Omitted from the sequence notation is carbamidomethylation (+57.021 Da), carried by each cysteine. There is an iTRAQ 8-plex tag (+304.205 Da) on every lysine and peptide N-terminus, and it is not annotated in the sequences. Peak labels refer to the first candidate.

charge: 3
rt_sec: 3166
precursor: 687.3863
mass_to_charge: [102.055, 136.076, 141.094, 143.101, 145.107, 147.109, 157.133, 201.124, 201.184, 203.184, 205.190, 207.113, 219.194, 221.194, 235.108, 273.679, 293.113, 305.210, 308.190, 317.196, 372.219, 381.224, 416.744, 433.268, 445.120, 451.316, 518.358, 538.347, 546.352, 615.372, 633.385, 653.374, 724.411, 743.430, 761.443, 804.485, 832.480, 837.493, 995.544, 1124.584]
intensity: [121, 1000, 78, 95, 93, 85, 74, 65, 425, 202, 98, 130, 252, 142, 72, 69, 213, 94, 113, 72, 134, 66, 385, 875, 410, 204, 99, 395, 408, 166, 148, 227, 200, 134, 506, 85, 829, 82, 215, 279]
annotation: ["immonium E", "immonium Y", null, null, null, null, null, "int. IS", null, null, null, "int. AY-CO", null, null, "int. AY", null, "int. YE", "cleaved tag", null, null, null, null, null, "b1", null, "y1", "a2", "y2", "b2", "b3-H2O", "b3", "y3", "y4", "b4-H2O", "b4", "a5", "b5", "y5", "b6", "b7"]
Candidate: QISQAYEVLADSK
Confidence: 0.99
Modifications: only the fixed ones | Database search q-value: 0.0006 | Precursor neutral mass: 2059.137 Da | Order not shown by the fragments: none

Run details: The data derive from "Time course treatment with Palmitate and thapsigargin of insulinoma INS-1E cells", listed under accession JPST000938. Organism(s): Rattus rattus. Sample conditions: material: INS-1E insulinoma cells; strain: INS-1E. For digestion, trypsin was used. MS2 spectra: HCD, acquired on LTQ Orbitrap Velos.